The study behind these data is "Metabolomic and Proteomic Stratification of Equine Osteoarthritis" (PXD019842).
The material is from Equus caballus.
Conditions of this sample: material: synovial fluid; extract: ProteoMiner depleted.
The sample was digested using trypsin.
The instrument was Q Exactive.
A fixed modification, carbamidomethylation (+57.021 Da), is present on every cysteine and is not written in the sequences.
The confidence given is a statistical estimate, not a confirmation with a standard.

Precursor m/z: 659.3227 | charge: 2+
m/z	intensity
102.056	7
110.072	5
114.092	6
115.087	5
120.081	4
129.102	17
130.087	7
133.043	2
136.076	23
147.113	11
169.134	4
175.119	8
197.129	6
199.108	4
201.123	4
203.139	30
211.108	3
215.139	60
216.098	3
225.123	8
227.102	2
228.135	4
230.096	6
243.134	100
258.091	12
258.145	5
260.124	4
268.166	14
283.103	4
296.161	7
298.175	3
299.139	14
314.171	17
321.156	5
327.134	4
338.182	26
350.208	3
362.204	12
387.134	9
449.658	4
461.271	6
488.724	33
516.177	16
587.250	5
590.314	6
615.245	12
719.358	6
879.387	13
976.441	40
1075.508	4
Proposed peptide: LEVPCEEVSQK [99%]
Elemental formula: C55H92N14O21S | Monoisotopic mass: 1316.6282 Da | Bond coverage: 8 of 10 | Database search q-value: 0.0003 | Observed mass: 1316.631 Da | Termini: one end was not made by the enzyme | Order not shown by the fragments: L1-E2, S9-Q10
Fragment annotation: 243.134 (b2), 215.139 (a2), 976.441 (y8), 488.724 (y8^2+), 129.102 (y1-H2O), 516.177 (internal PCEE), 879.387 (y7), 362.204 (y3), 258.091 (internal PC), 615.245 (internal PCEEV), 147.113 (y1), 387.134 (internal PCE), 225.123 (b2-H2O), 102.056 (immonium E), 130.087 (y1-NH3), 230.096 (internal PC-CO), 719.358 (y6), 590.314 (y5), 461.271 (y4), 197.129 (internal VP), 258.145 (y2-NH3), 1075.508 (y9), 169.134 (internal VP-CO), 216.098 (internal SQ), 133.043 (immonium C(cam))